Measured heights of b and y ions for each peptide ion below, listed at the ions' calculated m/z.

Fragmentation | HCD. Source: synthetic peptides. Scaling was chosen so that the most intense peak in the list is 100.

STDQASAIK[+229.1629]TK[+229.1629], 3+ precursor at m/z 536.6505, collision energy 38
189.087 14 <b2+>;
304.114 4 <b3+>;
376.276 10 <y1+>;
417.794 28 <y3++>;
432.173 2 <b4+>;
474.336 30 <y4++>;
477.323 15 <y2+>;
503.210 3 <b5+>;
509.855 31 <y5++>;
553.371 100 <y6++>;
588.889 88 <y7++>;
652.919 25 <y8++>;
710.432 33 <y9++>;
834.581 3 <y3+>

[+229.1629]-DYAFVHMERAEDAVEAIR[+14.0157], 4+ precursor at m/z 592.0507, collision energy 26
189.135 14 <y1+>;
301.187 5 <y5++>;
302.219 4 <y2+>;
345.197 5 <b1+>;
373.256 18 <y3+>;
481.750 36 <b6++>;
502.298 42 <y4+>;
508.260 4 <b2+>;
514.256 100 <y13+++>;
526.924 9 <b11+++>;
547.271 21 <b7++>;
565.266 63 <b12+++>;
572.309 5 <y10++>;
579.298 33 <b3+>;
588.945 46 <b13+++>;
596.302 3 <y15+++>;
601.367 10 <y5+>;
619.981 3 <y16+++>;
621.968 21 <b14+++>;
636.831 22 <y11++>;
664.982 21 <b15+++>;
672.404 22 <y6+>;
674.335 8 <y17+++>;
688.661 9 <b16+++>;
702.351 91 <y12++>;
725.361 3 <b10++>;
726.366 54 <b4+>;
770.880 95 <y13++>;
787.431 3 <y7+>;
820.415 13 <y14++>;
825.434 42 <b5+>;
847.396 8 <b12++>;
882.914 23 <b13++>;
932.448 5 <b14++>;
1032.488 5 <b16++>

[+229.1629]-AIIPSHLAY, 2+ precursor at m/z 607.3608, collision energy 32
182.081 2 <y1+>;
253.118 2 <y2+>;
301.207 2 <b1+>;
414.291 8 <b2+>;
424.763 100 <b6++>;
481.305 38 <b7++>;
503.261 2 <y4+>;
516.824 26 <b8++>;
527.375 31 <b3+>;
624.428 1 <b4+>;
687.346 2 <y6+>;
711.460 63 <b5+>;
848.519 8 <b6+>

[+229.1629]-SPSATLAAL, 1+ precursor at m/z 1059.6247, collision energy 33
203.139 1 <y2+>;
317.202 65 <b1+>;
414.255 1 <b2+>;
501.287 22 <b3+>;
572.324 41 <b4+>;
673.372 86 <b5+>;
743.430 15 <y8+>;
786.456 83 <b6+>;
857.493 100 <b7+>;
928.530 59 <b8+>

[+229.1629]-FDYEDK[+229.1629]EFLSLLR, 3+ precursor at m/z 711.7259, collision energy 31
175.119 50 <y1+>;
288.203 2 <y2+>;
377.239 77 <b1+>;
488.319 4 <y4+>;
492.266 44 <b2+>;
601.403 4 <y5+>;
617.890 100 <y8++>;
628.832 10 <b6++>;
675.403 15 <y9++>;
693.353 22 <b7++>;
739.924 4 <y10++>;
748.472 11 <y6+>;
766.887 14 <b8++>;
784.371 9 <b4+>;
821.456 61 <y11++>;
823.429 15 <b9++>;
866.945 27 <b10++>;
877.514 4 <y7+>;
878.970 14 <y12++>;
899.398 45 <b5+>;
923.487 29 <b11++>;
980.029 36 <b12++>

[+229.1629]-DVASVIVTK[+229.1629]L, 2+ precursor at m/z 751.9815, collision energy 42
345.197 100 <b1+>;
444.266 38 <b2+>;
489.360 19 <y2+>;
515.303 31 <b3+>;
590.407 29 <y3+>;
602.335 49 <b4+>;
686.434 3 <b9++>;
689.476 20 <y4+>;
701.403 40 <b5+>;
802.560 11 <y5+>;
814.487 28 <b6+>;
901.628 3 <y6+>;
913.556 10 <b7+>;
988.660 5 <y7+>;
1014.603 3 <b8+>;
1059.698 5 <y8+>;
1158.766 2 <y9+>

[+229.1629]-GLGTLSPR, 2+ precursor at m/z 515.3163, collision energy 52
175.119 57 <y1+>;
272.172 43 <y2+>;
287.192 53 <b1+>;
359.204 16 <y3+>;
400.276 36 <b2+>;
457.297 76 <b3+>;
472.288 6 <y4+>;
558.345 100 <b4+>;
573.336 3 <y5+>;
630.357 7 <y6+>;
671.429 13 <b5+>;
743.441 3 <y7+>;
758.461 3 <b6+>

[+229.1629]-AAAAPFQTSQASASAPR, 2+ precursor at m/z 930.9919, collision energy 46
175.119 17 <y1+>;
272.172 18 <y2+>;
301.207 73 <b1+>;
343.209 6 <y3+>;
372.244 100 <b2+>;
430.241 5 <y4+>;
443.282 84 <b3+>;
501.278 6 <y5+>;
514.319 60 <b4+>;
588.310 5 <y6+>;
611.371 3 <b5+>;
659.347 5 <y7+>;
758.440 11 <b6+>;
787.406 4 <y8+>;
874.438 5 <y9+>;
886.498 4 <b7+>;
975.485 4 <y10+>;
1103.544 2 <y11+>;
1250.612 2 <y12+>;
1347.665 5 <y13+>;
1418.702 1 <y14+>

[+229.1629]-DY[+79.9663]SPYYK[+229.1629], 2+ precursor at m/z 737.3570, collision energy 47
345.197 100 <b1+>;
376.276 47 <y1+>;
539.339 39 <y2+>;
588.227 31 <b2+>;
675.259 26 <b3+>;
702.402 8 <y3+>;
772.312 3 <b4+>;
799.455 24 <y4+>;
886.487 4 <y5+>;
935.375 11 <b5+>;
1098.438 3 <b6+>

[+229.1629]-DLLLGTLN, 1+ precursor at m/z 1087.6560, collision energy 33
246.145 1 <y2+>;
345.197 45 <b1+>;
458.281 67 <b2+>;
517.298 1 <y5+>;
571.365 100 <b3+>;
684.449 53 <b4+>;
741.471 30 <b5+>;
842.518 35 <b6+>;
955.603 13 <b7+>

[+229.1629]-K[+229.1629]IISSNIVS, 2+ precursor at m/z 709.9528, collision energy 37
205.118 1 <y2+>;
450.818 6 <b4++>;
494.334 13 <b5++>;
551.355 100 <b6++>;
587.428 4 <b1+>;
607.897 27 <b7++>;
657.431 6 <b8++>;
700.512 3 <b2+>;
813.596 2 <b3+>;
900.628 2 <b4+>;
987.660 2 <b5+>;
1101.703 12 <b6+>;
1214.787 2 <b7+>

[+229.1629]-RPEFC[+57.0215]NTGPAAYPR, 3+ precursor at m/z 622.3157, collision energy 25
175.119 35 <y1+>;
193.639 12 <b1++>;
272.172 34 <y2+>;
306.687 51 <b3++>;
337.685 55 <y6++>;
366.195 5 <y7++>;
380.221 10 <b4++>;
386.271 10 <b1+>;
435.235 22 <y3+>;
460.237 24 <b5++>;
506.272 34 <y4+>;
517.258 52 <b6++>;
567.782 58 <b7++>;
577.309 33 <y5+>;
596.293 100 <b8++>;
612.367 5 <b3+>

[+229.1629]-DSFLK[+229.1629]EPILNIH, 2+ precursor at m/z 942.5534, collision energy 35
156.077 57 <y1+>;
269.161 11 <y2+>;
345.197 29 <b1+>;
383.204 7 <y3+>;
432.229 6 <b2+>;
496.288 7 <y4+>;
579.298 5 <b3+>;
589.845 24 <b6++>;
638.371 18 <b7++>;
692.382 6 <b4+>;
694.913 34 <b8++>;
706.425 6 <y6+>;
751.455 31 <b9++>;
770.458 2 <y11++>;
808.477 100 <b10++>;
865.019 26 <b11++>;
1049.640 7 <b5+>;
1178.682 16 <b6+>;
1275.735 2 <b7+>;
1388.819 5 <b8+>;
1501.903 3 <b9+>;
1615.946 5 <b10+>

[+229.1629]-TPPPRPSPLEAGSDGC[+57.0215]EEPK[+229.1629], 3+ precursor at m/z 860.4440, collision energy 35
331.218 72 <b1+>;
376.276 18 <y1+>;
389.742 4 <b5++>;
473.328 100 <y2+>;
481.785 2 <b7++>;
586.853 2 <b9++>;
602.371 14 <y3+>;
651.374 11 <b10++>;
686.893 3 <b11++>;
715.404 4 <b12++>;
731.414 7 <y4+>;
758.920 2 <b13++>;
778.477 2 <b5+>;
809.385 2 <y13++>;
816.433 29 <b14++>;
844.944 2 <b15++>;
891.444 4 <y5+>;
901.427 2 <y15++>;
924.959 2 <b16++>;
948.466 37 <y6+>;
989.481 5 <b17++>;
1028.004 4 <y17++>;
1054.002 10 <b18++>;
1063.493 4 <y7+>;
1076.531 7 <y18++>;
1125.057 47 <y19++>;
1150.525 3 <y8+>;
1172.699 2 <b9+>;
1207.546 7 <y9+>;
1278.583 9 <y10+>;
1407.626 2 <y11+>;
1617.763 2 <y13+>;
1631.859 3 <b14+>;
1801.848 3 <y15+>